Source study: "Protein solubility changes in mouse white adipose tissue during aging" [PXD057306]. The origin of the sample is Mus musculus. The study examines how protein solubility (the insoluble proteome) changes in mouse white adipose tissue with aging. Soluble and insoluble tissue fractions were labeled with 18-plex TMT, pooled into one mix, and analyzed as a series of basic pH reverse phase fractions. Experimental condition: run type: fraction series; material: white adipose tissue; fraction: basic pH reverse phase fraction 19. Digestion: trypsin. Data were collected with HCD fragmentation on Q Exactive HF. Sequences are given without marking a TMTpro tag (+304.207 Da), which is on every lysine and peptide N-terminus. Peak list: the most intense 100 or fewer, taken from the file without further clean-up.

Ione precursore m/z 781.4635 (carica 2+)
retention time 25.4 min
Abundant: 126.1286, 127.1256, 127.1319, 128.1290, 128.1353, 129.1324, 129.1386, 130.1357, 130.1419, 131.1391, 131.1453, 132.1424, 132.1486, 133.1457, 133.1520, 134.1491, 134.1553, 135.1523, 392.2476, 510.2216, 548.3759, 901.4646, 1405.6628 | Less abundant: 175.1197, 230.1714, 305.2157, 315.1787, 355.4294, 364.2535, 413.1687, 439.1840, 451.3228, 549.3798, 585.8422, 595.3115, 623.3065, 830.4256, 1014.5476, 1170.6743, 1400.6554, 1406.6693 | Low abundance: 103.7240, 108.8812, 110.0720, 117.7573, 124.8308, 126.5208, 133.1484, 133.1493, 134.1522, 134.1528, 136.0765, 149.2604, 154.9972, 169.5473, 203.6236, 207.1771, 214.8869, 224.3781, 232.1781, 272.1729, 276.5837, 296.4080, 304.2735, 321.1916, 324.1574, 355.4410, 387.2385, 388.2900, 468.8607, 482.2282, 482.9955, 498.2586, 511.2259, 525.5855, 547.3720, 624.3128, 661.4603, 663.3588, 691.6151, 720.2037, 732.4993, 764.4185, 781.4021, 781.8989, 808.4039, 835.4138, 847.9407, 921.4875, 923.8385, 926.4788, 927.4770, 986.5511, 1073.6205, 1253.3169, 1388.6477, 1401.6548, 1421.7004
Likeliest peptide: SPPEDAIPK, 99%
Modifications: only the fixed ones
Calculated monoisotopic mass: 1560.9009 Da
Error: +7.4 ppm
Bond coverage: 6 of 8
Residues the ladder does not order: P3-D5
Fragment matches:
548.3759  y2
129.1386  reporter
134.1491  reporter
130.1357  reporter
129.1324  reporter
134.1553  reporter
392.2476  b1
133.1457  reporter
128.1290  reporter
126.1286  reporter
132.1486  reporter
127.1256  reporter
132.1424  reporter
127.1319  reporter
130.1419  reporter
131.1453  reporter
128.1353  reporter
133.1520  reporter
135.1523  reporter
131.1391  reporter
901.4646  b6
510.2216  int(PPEDA)
1014.5476  b7
830.4256  b5
623.3065  int(PPEDAI)
1170.6743  y8
439.1840  int(PPED)
451.3228  y1
305.2157  cleaved tag
549.3798  y2+i
585.8422  y8^2
364.2535  a1
413.1687  int(PEDA)
1073.6205  y7
661.4603  y3
133.1484  reporter
624.3128  int(PPEDAI)+i
732.4993  y4
986.5511  a7
134.1528  reporter
133.1493  reporter
511.2259  int(PPEDA)+i
134.1522  reporter
324.1574  int(PPE)